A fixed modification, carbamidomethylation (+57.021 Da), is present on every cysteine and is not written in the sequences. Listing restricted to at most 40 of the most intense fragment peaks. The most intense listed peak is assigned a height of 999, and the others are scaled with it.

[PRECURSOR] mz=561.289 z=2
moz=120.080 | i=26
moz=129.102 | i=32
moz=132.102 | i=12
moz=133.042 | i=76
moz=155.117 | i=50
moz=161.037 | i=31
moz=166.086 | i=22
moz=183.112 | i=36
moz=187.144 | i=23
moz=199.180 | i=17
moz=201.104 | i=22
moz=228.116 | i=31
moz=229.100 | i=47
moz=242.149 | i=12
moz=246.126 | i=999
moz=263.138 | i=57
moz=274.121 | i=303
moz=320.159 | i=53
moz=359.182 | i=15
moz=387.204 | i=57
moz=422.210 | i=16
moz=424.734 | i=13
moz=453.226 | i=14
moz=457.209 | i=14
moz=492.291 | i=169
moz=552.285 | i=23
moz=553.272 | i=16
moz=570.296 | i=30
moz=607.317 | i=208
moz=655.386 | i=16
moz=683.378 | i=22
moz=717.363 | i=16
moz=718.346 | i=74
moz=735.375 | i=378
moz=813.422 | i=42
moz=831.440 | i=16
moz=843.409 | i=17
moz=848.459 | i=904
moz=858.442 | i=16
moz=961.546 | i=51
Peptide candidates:
* CILQDGRIF	99%
Mods: only the fixed ones | Matched intensity: 85% | Bond coverage: 7 of 8
Explained peaks: 120.08 immonium F | 133.04 a1 | 166.09 y1 | 242.15 internal-LQ | 246.13 a2 | 274.12 b2 | 359.18 y6-H2O++ | 387.20 b3 | 422.21 b7++ | 424.73 y7++ | 492.29 y4 | 552.29 parent-H2O++ | 607.32 y5 | 717.36 y6-H2O | 718.35 y6-NH3 | 735.38 y6 | 831.44 y7-NH3 | 843.41 b7 | 848.46 y7 | 961.55 y8

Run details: Material from Homo sapiens was analysed. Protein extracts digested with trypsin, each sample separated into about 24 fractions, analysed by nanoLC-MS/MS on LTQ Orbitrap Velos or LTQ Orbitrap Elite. Fragmentation technique: HCD.